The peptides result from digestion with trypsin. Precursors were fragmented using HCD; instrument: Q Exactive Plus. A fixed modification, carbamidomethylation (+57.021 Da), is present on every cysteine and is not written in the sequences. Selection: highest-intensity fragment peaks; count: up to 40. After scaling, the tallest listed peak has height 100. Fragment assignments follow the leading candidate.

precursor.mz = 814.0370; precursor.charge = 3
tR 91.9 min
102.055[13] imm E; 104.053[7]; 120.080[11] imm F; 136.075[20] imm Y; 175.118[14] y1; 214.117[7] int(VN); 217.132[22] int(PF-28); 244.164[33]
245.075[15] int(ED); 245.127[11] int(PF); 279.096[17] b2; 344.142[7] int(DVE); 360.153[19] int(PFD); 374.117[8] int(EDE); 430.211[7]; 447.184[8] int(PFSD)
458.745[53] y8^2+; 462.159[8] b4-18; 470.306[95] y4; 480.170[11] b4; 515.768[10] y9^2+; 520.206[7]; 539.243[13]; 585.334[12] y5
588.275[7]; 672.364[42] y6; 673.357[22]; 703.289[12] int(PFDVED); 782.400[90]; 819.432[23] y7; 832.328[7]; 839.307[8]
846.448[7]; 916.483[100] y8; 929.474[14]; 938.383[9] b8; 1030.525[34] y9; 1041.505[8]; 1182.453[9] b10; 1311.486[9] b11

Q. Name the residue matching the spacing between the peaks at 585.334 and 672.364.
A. The gap is 87.030, which matches serine (S), residue mass 87.032.

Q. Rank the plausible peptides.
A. YDSNPFDVEDEVNPFSDPVVR
Est. probability: 99%